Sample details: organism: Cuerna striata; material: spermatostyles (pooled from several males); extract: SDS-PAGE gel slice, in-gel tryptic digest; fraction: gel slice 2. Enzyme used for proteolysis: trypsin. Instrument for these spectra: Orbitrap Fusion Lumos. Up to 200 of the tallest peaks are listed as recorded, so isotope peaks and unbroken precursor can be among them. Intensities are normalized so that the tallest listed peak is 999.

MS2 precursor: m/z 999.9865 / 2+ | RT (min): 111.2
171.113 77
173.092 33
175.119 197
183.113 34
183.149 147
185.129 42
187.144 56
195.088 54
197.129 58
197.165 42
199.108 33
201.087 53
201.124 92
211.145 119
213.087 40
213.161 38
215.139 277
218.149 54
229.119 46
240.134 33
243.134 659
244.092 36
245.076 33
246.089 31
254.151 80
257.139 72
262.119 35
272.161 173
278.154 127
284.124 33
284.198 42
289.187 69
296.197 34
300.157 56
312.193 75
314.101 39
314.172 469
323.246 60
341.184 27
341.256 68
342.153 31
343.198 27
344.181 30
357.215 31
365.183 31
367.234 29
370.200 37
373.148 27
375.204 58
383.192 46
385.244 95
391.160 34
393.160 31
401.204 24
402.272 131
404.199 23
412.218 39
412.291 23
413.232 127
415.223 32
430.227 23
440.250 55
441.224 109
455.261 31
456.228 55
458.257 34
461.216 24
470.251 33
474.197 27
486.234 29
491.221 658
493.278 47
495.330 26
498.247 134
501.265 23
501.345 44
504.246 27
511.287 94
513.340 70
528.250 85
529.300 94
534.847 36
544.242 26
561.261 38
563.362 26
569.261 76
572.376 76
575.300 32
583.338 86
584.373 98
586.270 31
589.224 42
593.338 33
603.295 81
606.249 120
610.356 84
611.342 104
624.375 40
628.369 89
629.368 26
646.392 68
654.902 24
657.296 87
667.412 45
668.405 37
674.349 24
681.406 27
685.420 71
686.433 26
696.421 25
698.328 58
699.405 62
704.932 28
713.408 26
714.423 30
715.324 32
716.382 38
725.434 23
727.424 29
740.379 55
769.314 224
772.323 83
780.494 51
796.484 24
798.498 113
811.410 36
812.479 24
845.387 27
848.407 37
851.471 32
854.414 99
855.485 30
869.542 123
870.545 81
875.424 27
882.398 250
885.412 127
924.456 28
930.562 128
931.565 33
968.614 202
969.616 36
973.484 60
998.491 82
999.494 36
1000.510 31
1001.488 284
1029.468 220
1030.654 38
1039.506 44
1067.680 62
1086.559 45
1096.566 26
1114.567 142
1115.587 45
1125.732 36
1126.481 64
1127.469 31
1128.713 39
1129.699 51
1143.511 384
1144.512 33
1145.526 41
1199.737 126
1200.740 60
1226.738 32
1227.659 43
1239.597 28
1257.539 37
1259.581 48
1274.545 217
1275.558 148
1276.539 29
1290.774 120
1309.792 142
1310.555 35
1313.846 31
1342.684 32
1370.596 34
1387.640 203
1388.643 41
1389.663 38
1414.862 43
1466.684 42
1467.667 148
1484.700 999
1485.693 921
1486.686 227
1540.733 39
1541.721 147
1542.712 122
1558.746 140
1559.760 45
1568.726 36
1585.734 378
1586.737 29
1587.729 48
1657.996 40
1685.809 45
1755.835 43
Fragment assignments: y12-17 at 1484.700, y12-17 iso1 at 1485.693, y12-17 iso2 at 1486.686, b14-17 at 1541.721, b10 at 1114.567, b14 at 1558.746, b5 at 498.247, y7 at 885.412, a4 at 413.232, y2 at 278.154, b14-17 iso1 at 1542.712, b4 at 441.224, b6 at 611.342, b8 at 854.414, y5 at 657.296, a6 at 583.338, y4 at 528.250, y6 at 772.323, int NFI at 375.204, int GIE at 300.157, b7 at 740.379, y10 at 1259.581, b14 iso1 at 1559.760, b11 at 1227.659, b14-18 at 1540.733, y14^2+ at 848.407, int ENF at 391.160, a5 at 470.251, b12 at 1342.684, int IENF at 504.246, b10-18 at 1096.566
Proposed sequence: GVFHGIENFILDESYMK
Confidence in the match: 99%
PTMs: none
Formula: C92H135N21O27S
Calculated monoisotopic mass: 1997.9557 Da
Bond coverage: 12 of 16
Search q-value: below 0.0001
Protein: glutamate dehydrogenase [NAD(P)(+)] (g.38280, A0A1B6EWB4)
Order taken from the database: G1-F3, F9-I10, M16-K17
Further peaks fit a co-eluting peptide: LEAVTPLMNFLYDSNDR (2+, m/z 999.49): y1 at 175.119, b2 at 243.134, b3 at 314.172, y4 at 491.221, y5 at 606.249, y6 at 769.314, y7 at 882.398, y8 at 1029.468, y9 at 1143.511, y10 at 1274.545, y11 at 1387.640, y13 at 1585.734, y15 at 1755.835